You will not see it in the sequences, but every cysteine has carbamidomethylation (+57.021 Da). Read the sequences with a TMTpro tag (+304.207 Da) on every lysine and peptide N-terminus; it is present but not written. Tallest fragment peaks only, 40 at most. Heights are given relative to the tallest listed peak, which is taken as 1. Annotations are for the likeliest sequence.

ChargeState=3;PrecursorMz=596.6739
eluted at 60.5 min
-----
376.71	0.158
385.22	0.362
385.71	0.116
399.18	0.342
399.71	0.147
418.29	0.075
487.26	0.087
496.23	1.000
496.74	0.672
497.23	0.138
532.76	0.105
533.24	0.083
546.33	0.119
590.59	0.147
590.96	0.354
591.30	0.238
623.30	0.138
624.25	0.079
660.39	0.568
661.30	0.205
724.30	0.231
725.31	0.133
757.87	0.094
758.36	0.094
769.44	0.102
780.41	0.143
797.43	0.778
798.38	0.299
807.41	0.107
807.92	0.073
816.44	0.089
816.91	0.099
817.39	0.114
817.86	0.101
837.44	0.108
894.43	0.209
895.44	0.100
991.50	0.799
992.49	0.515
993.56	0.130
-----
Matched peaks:
m/z 623.30: y5
m/z 724.30: y6
m/z 837.44: y7
m/z 991.50: y9
m/z 496.23: y9^2
m/z 418.29: b1
m/z 546.33: b2
m/z 660.39: b3
m/z 797.43: b4
m/z 399.18: b4^2
m/z 532.76: b7^2
m/z 758.36: b11^2
m/z 807.41: b12^2
m/z 487.26: y9-H2O^2
m/z 780.41: b4-NH3
m/z 769.44: a4
m/z 894.43: y8 or b5
m/z 590.96: parent-H2O^3
m/z 661.30: b3 isotope
m/z 725.31: y6 isotope
m/z 798.38: b4 isotope
m/z 992.49: y9 isotope
Best match: IQNHPGLTSYVVR
Posterior probability: 99%
Mods: only the fixed ones
Elemental formula: C74[13C]7H131N21[15N]2O22
Error: -0.9 ppm
Matched intensity: 69%
Neutral mass: 1787.000 Da
Cleavage: one end was not made by the enzyme
Residues the ladder does not order: P5-G6, S9-V11

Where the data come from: The origin of the sample is Macaca mulatta. Sample conditions: run type: fraction series; material: seminal fluid; mixed conditions: pre-THC, moderate THC, heavy THC and post-discontinuation samples plus pooled reference. The enzyme used for digestion was trypsin. Run on Orbitrap Fusion. The fragment scans are low resolution (about ±0.5 m/z).